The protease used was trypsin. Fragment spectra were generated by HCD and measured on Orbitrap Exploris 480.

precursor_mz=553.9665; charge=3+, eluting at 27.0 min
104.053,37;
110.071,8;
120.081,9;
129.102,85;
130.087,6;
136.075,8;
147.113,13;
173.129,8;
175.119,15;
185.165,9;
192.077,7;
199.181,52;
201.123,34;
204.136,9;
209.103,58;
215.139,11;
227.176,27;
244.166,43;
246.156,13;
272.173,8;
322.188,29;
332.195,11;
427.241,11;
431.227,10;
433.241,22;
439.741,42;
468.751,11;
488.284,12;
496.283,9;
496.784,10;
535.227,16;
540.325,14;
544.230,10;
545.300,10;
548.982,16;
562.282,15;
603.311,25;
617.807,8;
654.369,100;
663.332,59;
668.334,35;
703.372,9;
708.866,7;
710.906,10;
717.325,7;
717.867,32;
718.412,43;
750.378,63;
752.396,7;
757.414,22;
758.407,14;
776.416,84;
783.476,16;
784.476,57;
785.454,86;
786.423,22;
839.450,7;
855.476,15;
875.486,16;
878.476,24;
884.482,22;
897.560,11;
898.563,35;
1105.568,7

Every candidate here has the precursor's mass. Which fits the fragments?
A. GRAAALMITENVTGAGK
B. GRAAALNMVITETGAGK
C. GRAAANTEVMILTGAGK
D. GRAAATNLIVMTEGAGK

Answer B: GRAAALNMVITETGAGK. The matched b and y ions number 6 for A, 12 for B, 5 for C and 5 for D.

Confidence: 0.99
Ion assignments: {"654.369": "b7+", "129.102": "y1-H2O+", "776.416": "y8+", "663.332": "y7+", "104.053": "immonium M", "433.241": "y5+", "884.482": "b9+", "875.486": "y9+", "562.282": "y6+", "540.325": "b6+", "758.407": "y8-H2O+", "147.113": "y1+", "427.241": "b5+", "332.195": "y4+", "204.136": "y2+", "130.087": "y1-NH3+"}